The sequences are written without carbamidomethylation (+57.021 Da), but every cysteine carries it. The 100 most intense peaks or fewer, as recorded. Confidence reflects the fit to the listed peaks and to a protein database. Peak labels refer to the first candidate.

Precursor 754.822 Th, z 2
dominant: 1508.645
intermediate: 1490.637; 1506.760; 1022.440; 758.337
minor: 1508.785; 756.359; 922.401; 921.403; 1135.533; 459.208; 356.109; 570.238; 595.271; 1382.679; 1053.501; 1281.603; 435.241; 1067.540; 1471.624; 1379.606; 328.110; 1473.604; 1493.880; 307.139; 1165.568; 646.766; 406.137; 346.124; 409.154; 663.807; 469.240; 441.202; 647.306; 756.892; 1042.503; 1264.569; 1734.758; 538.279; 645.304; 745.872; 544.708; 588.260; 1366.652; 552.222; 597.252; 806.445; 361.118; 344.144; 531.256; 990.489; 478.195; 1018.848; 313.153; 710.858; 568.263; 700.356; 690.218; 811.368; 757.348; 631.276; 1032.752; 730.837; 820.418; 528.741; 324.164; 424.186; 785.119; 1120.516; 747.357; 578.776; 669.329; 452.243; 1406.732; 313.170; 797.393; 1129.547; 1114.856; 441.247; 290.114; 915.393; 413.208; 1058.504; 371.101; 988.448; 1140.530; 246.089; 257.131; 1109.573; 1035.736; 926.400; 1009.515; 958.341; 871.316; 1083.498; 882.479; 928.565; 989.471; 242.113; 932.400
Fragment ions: 435.241 [y3 +CKK], 595.271 [y4 +C], 758.337 [y5 +Y], 921.403 [y6 +Y], 1022.440 [y7 +T], 1135.533 [y8 +L], 568.263 [y8^2], 1264.569 [y9 +E], 1379.606 [y10 +N(deam)], 588.260 [b5], 356.109 [b3-18], 570.238 [b5-18], 346.124 [a3], 1508.645 [parent], 459.208 [internal N(deam)ELT], 922.401 [y6+i]
Leading candidate: EN(deam)ELTYYCCKK, probability 0.98
Modified residues: deamidation on N2 | Formula: C64H97N15O23S2 | Calculated monoisotopic mass: 1507.6323 Da | Matched intensity: 40% | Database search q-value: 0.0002 | Protein: CD59 glycoprotein (CD59, P13987)

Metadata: The sample was prepared from Homo sapiens. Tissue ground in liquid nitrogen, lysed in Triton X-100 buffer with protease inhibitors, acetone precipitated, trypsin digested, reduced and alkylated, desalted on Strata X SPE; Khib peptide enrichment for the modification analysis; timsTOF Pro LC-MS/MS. Digest: trypsin. Acquisition was done on timsTOF Pro. The peak lists were processed by MaxQuant, which moves fragments of known charge to their 1+ m/z.